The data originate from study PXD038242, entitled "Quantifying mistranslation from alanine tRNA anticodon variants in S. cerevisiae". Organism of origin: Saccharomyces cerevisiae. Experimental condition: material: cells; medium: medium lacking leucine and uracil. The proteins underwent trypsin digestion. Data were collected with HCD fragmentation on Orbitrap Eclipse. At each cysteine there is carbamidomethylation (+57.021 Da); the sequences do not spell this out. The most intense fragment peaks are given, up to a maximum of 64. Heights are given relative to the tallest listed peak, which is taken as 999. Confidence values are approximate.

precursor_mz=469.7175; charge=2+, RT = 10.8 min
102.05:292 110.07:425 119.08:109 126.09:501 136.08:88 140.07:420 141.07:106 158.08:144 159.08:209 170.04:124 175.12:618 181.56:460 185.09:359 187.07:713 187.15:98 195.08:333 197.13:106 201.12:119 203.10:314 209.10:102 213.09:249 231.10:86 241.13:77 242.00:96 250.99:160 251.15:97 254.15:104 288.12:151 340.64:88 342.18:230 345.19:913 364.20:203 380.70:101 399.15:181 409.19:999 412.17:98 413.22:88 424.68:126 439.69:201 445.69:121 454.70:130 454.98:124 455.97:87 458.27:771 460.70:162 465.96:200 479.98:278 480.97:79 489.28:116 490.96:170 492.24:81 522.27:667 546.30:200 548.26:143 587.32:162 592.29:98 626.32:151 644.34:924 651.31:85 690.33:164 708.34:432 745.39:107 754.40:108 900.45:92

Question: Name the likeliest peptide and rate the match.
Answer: ETGEISM[+15.9949]R
Conf.: 0.99

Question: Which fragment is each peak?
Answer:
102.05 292 a1
110.07 425 ?
119.08 109 ?
126.09 501 ?
136.08 88 ?
140.07 420 ?
141.07 106 ?
158.08 144 ?
159.08 209 ?
170.04 124 ?
175.12 618 y1
181.56 460 ?
185.09 359 ?
187.07 713 ?
187.15 98 ?
195.08 333 ?
197.13 106 ?
201.12 119 ?
203.10 314 a2
209.10 102 ?
213.09 249 b2-H2O
231.10 86 b2
241.13 77 ?
242.00 96 ?
250.99 160 ?
251.15 97 ?
254.15 104 ?
288.12 151 b3
340.64 88 ?
342.18 230 ?
345.19 913 y3-CH4SO
364.20 203 ?
380.70 101 ?
399.15 181 b4-H2O
409.19 999 y3
412.17 98 ?
413.22 88 ?
424.68 126 ?
439.69 201 ?
445.69 121 ?
454.70 130 ?
454.98 124 ?
455.97 87 ?
458.27 771 y4-CH4SO
460.70 162 ?
465.96 200 ?
479.98 278 ?
480.97 79 ?
489.28 116 ?
490.96 170 ?
492.24 81 ?
522.27 667 y4
546.30 200 ?
548.26 143 ?
587.32 162 y5-CH4SO
592.29 98 ?
626.32 151 ?
644.34 924 y6-CH4SO
651.31 85 y5
690.33 164 y6-H2O
708.34 432 y6
745.39 107 y7-CH4SO
754.40 108 ?
900.45 92 ?

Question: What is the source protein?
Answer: Ribosome biogenesis protein SSF1 (SSF1, P38789), residues 197 to 204 (other genes whose proteins hold it: 1).